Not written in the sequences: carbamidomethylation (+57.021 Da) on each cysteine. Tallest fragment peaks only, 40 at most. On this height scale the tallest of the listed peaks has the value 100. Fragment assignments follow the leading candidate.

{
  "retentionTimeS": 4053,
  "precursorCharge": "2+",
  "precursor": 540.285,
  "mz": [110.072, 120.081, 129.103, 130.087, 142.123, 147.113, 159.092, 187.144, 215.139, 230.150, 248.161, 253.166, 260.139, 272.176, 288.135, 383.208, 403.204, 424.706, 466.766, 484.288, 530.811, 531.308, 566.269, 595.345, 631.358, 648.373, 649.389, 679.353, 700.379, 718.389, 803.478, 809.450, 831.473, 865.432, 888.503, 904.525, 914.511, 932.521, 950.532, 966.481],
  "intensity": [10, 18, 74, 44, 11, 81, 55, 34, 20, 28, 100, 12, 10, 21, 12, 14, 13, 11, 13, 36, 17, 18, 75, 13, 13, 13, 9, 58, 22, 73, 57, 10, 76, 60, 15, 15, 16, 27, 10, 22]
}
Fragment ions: 403.204 [y3 +NNR], 566.269 [y4 +Y], 679.353 [y5 +I], 865.432 [y6 +W], 966.481 [y7 +T], 215.139 [b2 +IT], 424.706 [y6-NH3++], 383.208 [b3-H2O], 187.144 [a2], 159.092 [Imm-W]
Plausible peptides:
1. ITWIYNNR	99%
Modifications: none
Molecular formula: C50H74N14O13
Explained intensity: 29%
Bond coverage: 5 of 7
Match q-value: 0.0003
Observed mass: 1078.555 Da
Order taken from the database: N6-R8
Likely also present: IRVDFSITK/2 at m/z 539.82, with 147.113 [y1], 248.161 [y2], 484.288 [b4], 595.345 [y5], 631.358 [b5], 718.389 [b6], 831.473 [b7], 932.521 [b8]

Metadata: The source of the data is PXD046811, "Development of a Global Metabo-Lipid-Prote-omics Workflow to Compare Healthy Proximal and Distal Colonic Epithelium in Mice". The sample derives from Mus musculus. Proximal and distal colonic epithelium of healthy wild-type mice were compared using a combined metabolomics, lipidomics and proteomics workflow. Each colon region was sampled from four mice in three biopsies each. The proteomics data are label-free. Sample conditions: genotype: wild type; health: healthy. The proteins were cleaved with trypsin. Peptides were fragmented with HCD and the spectra were recorded on Q Exactive HF-X.